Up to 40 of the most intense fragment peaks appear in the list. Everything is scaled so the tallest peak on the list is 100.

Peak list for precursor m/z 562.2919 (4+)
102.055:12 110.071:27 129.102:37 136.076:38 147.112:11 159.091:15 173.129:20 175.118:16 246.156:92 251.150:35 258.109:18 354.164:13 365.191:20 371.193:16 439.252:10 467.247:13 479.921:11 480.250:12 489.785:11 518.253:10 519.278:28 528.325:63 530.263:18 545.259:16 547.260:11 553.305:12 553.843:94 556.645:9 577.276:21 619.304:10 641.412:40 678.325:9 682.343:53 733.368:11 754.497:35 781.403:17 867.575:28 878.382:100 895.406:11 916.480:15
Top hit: LHNPDYGKKPSEVVYGDVTK (very likely)
Mods: none
Elemental formula: C101H156N26O32
Calculated mass: 2245.1379 Da
Error: +0.3 ppm
Bond coverage: 7 of 19
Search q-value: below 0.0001
Source protein: DNA-directed RNA polymerase subunit beta' (rpoC, B2UQY1)
Organism: Akkermansia muciniphila
Order not fixed by the main ion series: L1-H2, P4-D5, Y6-V13, G16-T19
What each peak is:
102.055 12 imm. E
110.071 27 imm. H
129.102 37 y1-H2O
136.076 38 imm. Y
147.112 11 y1
159.091 15 none
173.129 20 none
175.118 16 none
246.156 92 none
251.150 35 b2
258.109 18 none
354.164 13 none
365.191 20 b3
371.193 16 none
439.252 10 none
467.247 13 none
479.921 11 none
480.250 12 none
489.785 11 none
518.253 10 none
519.278 28 y5
528.325 63 none
530.263 18 none
545.259 16 none
547.260 11 none
553.305 12 none
553.843 94 none
556.645 9 none
577.276 21 b5
619.304 10 none
641.412 40 none
678.325 9 none
682.343 53 y6
733.368 11 b13++
754.497 35 none
781.403 17 y7
867.575 28 none
878.382 100 none
895.406 11 none
916.480 15 none

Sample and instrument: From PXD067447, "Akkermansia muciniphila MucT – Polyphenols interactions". Species of origin: Akkermansia muciniphila ATCC BAA-835. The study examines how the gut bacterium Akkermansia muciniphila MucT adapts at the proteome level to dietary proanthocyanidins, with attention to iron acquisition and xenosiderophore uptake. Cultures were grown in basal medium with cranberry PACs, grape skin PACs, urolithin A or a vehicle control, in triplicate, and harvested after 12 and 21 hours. Recorded for this sample: strain: MucT (ATCC BAA-835); material: cells; medium: basal medium; treatment: vehicle control; time: 12 h. Proteolytic enzyme: trypsin. Precursors were fragmented using HCD; instrument: Orbitrap Exploris 480.